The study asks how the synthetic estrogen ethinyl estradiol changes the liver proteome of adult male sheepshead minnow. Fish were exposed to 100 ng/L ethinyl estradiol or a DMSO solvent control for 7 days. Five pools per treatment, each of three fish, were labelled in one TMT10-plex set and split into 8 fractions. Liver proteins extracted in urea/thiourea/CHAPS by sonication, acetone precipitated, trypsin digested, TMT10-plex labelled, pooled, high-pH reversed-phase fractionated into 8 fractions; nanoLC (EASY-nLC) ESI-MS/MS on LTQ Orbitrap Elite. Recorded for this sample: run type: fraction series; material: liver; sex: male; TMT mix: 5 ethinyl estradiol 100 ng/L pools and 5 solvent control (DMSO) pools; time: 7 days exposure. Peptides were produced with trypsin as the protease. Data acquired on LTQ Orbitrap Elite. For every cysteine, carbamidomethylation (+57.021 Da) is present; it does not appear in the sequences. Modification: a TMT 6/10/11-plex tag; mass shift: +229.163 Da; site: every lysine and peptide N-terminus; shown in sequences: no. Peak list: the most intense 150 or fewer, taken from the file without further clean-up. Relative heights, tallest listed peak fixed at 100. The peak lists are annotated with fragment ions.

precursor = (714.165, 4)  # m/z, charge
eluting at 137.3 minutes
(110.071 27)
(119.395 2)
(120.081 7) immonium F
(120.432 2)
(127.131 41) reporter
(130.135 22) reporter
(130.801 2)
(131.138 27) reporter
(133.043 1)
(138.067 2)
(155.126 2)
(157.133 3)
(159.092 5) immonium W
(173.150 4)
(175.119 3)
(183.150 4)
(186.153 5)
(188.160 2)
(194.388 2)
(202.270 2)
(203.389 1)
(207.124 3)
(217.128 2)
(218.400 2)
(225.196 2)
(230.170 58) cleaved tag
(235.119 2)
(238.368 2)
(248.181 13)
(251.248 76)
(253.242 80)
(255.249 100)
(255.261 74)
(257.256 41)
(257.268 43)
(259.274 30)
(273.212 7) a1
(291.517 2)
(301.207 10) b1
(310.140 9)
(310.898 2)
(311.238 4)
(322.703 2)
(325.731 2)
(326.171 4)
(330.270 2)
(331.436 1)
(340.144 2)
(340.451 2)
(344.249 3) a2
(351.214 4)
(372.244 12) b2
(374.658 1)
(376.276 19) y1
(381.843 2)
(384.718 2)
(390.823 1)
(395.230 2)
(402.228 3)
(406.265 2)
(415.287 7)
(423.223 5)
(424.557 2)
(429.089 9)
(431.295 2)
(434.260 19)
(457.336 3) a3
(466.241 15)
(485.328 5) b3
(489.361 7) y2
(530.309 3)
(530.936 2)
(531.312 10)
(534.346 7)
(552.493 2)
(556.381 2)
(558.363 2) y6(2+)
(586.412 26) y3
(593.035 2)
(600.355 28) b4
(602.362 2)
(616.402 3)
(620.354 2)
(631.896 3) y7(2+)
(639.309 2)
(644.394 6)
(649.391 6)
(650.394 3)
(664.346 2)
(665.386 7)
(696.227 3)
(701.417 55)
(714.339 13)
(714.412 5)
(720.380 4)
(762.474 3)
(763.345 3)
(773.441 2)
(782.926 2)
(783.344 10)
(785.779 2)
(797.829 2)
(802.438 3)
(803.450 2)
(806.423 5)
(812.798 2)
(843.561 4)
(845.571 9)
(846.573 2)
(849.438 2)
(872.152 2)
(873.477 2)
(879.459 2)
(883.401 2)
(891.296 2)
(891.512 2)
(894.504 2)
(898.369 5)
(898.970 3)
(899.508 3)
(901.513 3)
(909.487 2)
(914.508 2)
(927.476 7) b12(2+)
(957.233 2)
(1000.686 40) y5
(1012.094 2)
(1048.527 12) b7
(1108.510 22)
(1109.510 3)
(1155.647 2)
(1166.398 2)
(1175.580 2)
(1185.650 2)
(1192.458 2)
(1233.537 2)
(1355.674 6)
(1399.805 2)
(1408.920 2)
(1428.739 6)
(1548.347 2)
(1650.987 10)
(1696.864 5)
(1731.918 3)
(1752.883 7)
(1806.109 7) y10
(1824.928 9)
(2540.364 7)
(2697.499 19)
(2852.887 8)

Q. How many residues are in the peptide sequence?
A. Peptide length = 17 residues.

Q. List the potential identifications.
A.
* AAIDWFDGKEFN(deam)GKPIK - 99%

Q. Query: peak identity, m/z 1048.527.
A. The identity of the m/z 1048.527 peak is b7: the first 7 residues (AAIDWFD), charge 1+.

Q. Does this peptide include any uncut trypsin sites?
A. 1, after K9.

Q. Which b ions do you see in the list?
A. b1, b2, b3, b4, b7 and b12.

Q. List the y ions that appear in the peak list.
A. y1, y2, y3, y5, y6, y7 and y10.